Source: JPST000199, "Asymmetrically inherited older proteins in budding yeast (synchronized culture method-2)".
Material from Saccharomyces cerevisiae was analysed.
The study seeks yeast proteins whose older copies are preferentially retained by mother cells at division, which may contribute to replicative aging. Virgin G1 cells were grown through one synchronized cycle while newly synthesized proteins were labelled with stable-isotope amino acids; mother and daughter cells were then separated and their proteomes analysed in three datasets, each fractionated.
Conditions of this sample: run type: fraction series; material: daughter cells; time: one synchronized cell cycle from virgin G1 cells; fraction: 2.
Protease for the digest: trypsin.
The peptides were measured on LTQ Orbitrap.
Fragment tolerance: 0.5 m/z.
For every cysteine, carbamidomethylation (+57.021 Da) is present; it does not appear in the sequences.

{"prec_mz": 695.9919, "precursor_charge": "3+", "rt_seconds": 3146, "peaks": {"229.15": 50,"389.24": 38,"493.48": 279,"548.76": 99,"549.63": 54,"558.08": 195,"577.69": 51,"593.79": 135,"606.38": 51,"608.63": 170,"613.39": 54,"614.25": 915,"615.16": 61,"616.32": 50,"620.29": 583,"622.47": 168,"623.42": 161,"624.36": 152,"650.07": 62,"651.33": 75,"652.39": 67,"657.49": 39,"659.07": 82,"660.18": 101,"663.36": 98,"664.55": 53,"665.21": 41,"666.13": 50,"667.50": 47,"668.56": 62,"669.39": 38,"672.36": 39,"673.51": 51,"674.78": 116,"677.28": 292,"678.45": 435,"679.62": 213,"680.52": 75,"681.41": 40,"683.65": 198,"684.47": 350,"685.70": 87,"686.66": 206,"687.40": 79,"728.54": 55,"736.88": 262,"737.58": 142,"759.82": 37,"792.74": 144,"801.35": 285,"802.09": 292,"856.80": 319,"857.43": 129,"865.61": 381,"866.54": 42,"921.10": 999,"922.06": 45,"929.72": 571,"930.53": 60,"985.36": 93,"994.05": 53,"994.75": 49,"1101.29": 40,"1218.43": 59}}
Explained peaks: 493.48 -> y_8^2 | 558.08 -> y_9^2 | 622.47 -> y_10^2 | 736.88 -> y_12^2 | 801.35 -> y_13^2 | 865.61 -> y_14^2 | 929.72 -> y_15^2 | 620.29 -> y_15^3 | 994.05 -> y_16^2 | 663.36 -> y_16^3 | 229.15 -> b_2 | 614.25 -> b_5 | 1101.29 -> b_9 | 548.76 -> y_9-18^2 | 615.16 -> b_5 13C
Assignment: VEQQENDEEPEKDDIIR, 0.99
PTMs: none | Theoretical neutral mass: 2084.9498 Da | Precursor mass error: +1.9 ppm | Matched intensity: 39% | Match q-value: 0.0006 | Source protein: Silent chromatin protein ESC1 (ESC1, Q03661) | Position in protein: 459-475 | Protein's organism: Saccharomyces cerevisiae | Order not shown by the fragments: N6-D7, P10-R17